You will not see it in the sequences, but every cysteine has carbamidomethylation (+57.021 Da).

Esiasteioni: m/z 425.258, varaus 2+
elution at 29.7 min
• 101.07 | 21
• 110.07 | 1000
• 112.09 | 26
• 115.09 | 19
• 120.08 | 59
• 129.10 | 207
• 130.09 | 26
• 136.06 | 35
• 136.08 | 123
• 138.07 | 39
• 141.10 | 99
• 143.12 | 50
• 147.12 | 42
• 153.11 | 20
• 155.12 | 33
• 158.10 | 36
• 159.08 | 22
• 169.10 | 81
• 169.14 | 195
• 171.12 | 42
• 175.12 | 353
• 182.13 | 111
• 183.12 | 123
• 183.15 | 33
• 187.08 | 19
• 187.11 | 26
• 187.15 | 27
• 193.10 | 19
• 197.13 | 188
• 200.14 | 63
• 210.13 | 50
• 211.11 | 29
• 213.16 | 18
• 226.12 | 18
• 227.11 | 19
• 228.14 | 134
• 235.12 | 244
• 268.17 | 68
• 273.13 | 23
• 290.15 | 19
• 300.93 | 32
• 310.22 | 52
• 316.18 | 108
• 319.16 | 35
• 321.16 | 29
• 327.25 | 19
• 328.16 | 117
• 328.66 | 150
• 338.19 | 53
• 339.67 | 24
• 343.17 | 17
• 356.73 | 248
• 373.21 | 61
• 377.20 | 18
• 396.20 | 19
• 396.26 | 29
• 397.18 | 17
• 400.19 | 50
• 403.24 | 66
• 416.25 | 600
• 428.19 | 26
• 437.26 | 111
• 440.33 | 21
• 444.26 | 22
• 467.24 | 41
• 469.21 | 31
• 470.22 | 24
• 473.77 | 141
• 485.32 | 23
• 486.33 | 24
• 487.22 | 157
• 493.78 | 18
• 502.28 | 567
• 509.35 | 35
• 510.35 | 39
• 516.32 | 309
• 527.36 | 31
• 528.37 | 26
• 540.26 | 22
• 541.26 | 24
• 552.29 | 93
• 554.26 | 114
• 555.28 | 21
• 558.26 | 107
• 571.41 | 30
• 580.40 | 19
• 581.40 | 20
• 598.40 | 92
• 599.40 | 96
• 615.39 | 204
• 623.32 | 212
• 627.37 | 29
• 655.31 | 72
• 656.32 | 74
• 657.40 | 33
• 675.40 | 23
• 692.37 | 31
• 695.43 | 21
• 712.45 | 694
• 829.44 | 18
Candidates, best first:
1. HPVLIDR (prob. 0.99)
Elemental formula: C38H64N12O10
Bonds covered: 6 of 6
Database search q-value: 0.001
Labelled peaks: 175.12 -> y1, 290.15 -> y2, 403.24 -> y3, 516.32 -> y4, 615.39 -> y5, 712.45 -> y6, 356.73 -> y6(2+), 235.12 -> b2, 158.10 -> y1-NH3, 273.13 -> y2-NH3, 316.18 -> b3-H2O, 416.25 -> parent-H2O(2+), 169.14 -> int PV-CO, 197.13 -> int PV, 213.16 -> int VL, 310.22 -> int PVL, 110.07 -> imm. H, 112.09 -> imm. R-NH3

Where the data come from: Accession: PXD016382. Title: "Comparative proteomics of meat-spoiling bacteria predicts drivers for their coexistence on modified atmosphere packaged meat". The sample: material: bacterial cells; medium: meat simulation medium; time: exponential growth phase. The digest was prepared with trypsin. The peptide ions were fragmented by HCD; the mass spectrometer was Q Exactive HF-X.